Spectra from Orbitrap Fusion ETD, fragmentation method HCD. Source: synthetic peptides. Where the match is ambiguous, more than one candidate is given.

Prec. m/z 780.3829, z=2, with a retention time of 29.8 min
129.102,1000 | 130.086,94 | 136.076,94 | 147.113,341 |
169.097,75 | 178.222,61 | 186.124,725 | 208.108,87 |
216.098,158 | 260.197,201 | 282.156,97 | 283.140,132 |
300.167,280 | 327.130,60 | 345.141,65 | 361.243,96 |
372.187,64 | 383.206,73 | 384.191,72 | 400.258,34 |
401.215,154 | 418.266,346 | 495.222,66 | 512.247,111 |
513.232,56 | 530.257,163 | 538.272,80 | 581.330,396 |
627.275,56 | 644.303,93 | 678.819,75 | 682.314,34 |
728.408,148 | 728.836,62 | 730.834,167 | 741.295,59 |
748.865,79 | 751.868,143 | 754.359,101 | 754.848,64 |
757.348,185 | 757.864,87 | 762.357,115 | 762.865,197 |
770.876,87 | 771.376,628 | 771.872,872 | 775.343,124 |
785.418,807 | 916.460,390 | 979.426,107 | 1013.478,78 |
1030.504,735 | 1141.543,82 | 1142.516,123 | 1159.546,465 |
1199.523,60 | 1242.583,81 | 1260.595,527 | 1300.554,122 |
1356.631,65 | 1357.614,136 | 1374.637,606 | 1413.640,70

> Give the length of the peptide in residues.
A total of 14 residues.

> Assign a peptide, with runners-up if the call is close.
GKNTENMGFYGTLK (prob. 99%)

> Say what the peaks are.
y1+ = 147.11 | y2+ = 260.20 | y3+ = 361.24 | y4+ = 418.27 | y5+ = 581.33 | y7+ = 785.42 | y8+ = 916.46 | y9+ = 1030.50 | y10+ = 1159.55 | y11+ = 1260.60 | y12+ = 1374.64 | y13++ = 751.87 | b2+ = 186.12 | b3+ = 300.17 | b4+ = 401.22 | b5+ = 530.26 | b6+ = 644.30 | b7+ = 775.34 | b9+ = 979.43 | b11+ = 1199.52 | b12+ = 1300.55 | b13+ = 1413.64 | y1-H2O+ = 129.10 | y1-NH3+ = 130.09 | y4-H2O+ = 400.26 | y9-NH3+ = 1013.48 | y10-H2O+ = 1141.54 | y11-H2O+ = 1242.58 | y12-H2O+ = 1356.63 | y12-NH3+ = 1357.61 | y12-H2O++ = 678.82 | b2-NH3+ = 169.10 | b3-H2O+ = 282.16 | b3-NH3+ = 283.14 | b4-H2O+ = 383.21 | b4-NH3+ = 384.19 | b5-H2O+ = 512.25 | b5-NH3+ = 513.23 | b6-NH3+ = 627.28 | prec-H2O++ = 771.38 | prec-NH3++ = 771.87 | internal-NT = 216.10 | internal-NTE-H2O = 327.13 | internal-NTE = 345.14 | immonium Y = 136.08

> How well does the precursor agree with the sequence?
The calculated value is m/z 780.3798, and the resulting error is +4.0 ppm.

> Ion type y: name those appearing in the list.
y1, y2, y3, y4, y5, y7, y8, y9, y10, y11, y12 and y13.